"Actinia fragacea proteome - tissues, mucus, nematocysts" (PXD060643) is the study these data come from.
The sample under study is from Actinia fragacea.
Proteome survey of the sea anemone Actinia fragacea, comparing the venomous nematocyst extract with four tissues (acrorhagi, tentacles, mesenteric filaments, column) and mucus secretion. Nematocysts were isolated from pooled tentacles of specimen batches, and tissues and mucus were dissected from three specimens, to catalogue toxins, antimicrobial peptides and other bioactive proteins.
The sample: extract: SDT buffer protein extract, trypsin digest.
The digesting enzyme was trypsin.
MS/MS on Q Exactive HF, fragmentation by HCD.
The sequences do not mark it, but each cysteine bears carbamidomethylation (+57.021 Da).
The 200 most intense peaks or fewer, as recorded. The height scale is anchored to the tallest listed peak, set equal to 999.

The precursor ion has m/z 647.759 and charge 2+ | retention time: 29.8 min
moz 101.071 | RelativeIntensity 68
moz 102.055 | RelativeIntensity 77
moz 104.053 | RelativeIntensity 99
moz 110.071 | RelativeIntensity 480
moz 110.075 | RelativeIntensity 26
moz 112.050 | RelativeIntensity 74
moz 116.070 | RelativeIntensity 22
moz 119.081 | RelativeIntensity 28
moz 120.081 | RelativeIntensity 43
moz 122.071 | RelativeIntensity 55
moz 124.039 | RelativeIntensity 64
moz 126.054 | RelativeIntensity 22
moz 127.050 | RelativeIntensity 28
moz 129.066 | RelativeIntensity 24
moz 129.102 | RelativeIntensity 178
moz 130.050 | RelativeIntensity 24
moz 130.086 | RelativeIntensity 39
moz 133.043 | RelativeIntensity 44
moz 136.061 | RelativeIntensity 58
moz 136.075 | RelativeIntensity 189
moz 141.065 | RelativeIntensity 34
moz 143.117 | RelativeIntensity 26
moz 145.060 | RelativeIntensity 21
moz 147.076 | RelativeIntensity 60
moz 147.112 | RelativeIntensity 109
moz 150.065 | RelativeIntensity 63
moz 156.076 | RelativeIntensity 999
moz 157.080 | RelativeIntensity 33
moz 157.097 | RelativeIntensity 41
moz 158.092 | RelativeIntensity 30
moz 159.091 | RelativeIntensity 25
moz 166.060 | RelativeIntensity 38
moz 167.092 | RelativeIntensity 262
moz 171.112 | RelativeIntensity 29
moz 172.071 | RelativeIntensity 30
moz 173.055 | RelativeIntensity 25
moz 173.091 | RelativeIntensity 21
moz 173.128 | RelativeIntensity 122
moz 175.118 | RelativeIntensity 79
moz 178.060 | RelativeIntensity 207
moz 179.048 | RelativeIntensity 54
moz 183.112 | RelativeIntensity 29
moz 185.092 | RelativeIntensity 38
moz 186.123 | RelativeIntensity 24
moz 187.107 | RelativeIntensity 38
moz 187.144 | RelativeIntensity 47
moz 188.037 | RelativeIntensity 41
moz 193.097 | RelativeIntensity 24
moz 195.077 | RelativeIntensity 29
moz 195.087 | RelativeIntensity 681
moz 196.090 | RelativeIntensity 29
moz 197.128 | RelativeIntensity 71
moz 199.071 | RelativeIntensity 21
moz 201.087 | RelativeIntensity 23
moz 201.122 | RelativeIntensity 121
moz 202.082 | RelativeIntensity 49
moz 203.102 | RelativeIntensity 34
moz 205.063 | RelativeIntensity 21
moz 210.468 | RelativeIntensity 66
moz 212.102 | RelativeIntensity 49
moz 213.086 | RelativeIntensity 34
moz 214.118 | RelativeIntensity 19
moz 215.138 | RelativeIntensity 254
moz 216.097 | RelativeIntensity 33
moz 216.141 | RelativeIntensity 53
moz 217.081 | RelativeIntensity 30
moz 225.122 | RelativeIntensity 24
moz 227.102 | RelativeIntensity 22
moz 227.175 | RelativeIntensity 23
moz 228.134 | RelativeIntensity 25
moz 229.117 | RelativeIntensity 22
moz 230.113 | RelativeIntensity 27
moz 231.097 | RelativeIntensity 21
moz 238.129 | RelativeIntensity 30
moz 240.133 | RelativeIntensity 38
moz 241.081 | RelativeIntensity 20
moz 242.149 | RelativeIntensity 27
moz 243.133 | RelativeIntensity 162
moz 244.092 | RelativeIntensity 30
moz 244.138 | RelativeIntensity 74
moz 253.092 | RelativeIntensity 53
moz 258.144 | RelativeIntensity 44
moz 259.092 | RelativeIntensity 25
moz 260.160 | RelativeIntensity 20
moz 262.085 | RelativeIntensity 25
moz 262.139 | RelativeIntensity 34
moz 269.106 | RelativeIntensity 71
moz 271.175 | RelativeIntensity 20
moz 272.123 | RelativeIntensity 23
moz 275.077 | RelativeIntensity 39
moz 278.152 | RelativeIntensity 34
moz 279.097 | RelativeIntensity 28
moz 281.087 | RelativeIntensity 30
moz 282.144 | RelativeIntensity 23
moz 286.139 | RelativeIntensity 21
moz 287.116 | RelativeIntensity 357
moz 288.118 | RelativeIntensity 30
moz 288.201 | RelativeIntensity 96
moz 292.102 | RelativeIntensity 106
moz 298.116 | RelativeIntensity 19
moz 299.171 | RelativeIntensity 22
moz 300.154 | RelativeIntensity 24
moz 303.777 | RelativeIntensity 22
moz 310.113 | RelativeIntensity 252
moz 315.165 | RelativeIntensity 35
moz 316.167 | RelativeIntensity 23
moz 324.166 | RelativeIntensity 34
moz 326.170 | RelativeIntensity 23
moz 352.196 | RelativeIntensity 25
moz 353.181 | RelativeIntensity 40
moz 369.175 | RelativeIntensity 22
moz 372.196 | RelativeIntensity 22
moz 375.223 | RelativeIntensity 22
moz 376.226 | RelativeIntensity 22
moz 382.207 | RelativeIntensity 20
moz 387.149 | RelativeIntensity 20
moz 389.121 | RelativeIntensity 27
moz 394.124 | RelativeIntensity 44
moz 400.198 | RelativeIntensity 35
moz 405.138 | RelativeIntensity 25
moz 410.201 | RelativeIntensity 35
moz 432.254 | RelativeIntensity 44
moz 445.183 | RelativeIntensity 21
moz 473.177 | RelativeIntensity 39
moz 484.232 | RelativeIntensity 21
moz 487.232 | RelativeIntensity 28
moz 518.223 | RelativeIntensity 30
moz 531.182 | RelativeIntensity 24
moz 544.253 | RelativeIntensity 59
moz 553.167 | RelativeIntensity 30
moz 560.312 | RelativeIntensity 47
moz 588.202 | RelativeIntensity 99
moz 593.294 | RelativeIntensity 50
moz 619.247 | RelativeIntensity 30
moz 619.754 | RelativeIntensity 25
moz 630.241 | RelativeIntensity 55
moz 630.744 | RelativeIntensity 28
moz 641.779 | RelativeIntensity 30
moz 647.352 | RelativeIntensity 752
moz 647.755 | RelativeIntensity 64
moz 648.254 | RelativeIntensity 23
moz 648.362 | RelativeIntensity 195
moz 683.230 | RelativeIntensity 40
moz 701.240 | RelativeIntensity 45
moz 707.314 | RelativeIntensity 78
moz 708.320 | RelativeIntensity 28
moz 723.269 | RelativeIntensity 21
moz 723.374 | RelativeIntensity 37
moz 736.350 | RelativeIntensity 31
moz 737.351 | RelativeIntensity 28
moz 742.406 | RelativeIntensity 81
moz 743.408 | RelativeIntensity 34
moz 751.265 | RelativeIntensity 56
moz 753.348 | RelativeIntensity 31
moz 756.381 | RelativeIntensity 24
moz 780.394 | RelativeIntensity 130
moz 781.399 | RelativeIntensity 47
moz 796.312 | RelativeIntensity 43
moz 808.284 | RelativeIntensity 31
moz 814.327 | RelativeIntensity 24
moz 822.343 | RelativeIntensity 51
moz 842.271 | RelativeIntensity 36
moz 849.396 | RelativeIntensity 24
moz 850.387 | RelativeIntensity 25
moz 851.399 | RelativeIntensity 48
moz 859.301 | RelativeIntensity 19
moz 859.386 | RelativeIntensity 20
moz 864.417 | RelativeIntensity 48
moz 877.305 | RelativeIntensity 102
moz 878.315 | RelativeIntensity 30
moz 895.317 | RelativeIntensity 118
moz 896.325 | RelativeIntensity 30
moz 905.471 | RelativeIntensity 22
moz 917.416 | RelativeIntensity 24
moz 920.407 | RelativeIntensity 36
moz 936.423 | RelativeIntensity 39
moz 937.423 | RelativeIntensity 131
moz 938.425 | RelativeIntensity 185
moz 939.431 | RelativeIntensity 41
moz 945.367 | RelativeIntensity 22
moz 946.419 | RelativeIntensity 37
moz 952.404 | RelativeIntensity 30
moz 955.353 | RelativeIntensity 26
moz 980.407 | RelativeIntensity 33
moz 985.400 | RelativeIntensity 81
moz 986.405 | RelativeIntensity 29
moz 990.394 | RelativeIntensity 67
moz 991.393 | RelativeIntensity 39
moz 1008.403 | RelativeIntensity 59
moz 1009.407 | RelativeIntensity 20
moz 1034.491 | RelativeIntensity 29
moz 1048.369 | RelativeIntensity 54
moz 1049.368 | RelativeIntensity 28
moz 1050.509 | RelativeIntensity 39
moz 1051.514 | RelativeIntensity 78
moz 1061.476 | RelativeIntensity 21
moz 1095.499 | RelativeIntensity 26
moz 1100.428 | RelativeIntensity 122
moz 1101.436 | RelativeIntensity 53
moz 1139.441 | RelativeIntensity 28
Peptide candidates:
1. GHDYDYGSIMH - 0.99
Modified residues: none | Calculated mass: 1293.5084 Da | Backbone bonds with an ion: 10 of 10 | Source protein: Metalloendopeptidase (LOC116297204, A0A6P8I0J0) | Protein positions: 194-204 | Precursor neutral mass: 1293.503 Da
Identified fragments:
- imm M, 104.053
- imm H, 110.071
- internal GS-H2O, 127.050
- imm Y, 136.075
- internal GS, 145.060
- y1+, 156.076
- y1+ M+1, 157.080
- a2+, 167.092
- internal SI-CO, 173.128
- internal SI-H2O, 183.112
- b2+, 195.087
- b2+ M+1, 196.090
- internal SI, 201.122
- internal GSI-H2O, 240.133
- internal HD, 253.092
- internal GSI, 258.144
- y2-H2O+, 269.106
- internal DY, 279.097
- y2+, 287.116
- y2+ M+1, 288.118
- b3-H2O+, 292.102
- b3+, 310.113
- internal DYD, 394.124
- y3+, 400.198
- a4+, 445.183
- b4+, 473.177
- y4+, 487.232
- internal HDYD, 531.182
- y5+, 544.253
- b5+, 588.202
- y10++, 619.247
- y10++ M+1, 619.754
- precursor++, 647.755
- precursor++ M+1, 648.254
- y6+, 707.314
- y6+ M+1, 708.320
- a6+, 723.269
- b6+, 751.265
- b7+, 808.284
- y7+, 822.343
- b8-H2O+, 877.305
- b8-H2O+ M+1, 878.315
- b8+, 895.317
- b8+ M+1, 896.325
- a9+, 980.407
- y8+, 985.400
- y8+ M+1, 986.405
- b9-H2O+, 990.394
- b9-H2O+ M+1, 991.393
- b9+, 1008.403
- b9+ M+1, 1009.407
- y9+, 1100.428
- y9+ M+1, 1101.436
- b10+, 1139.441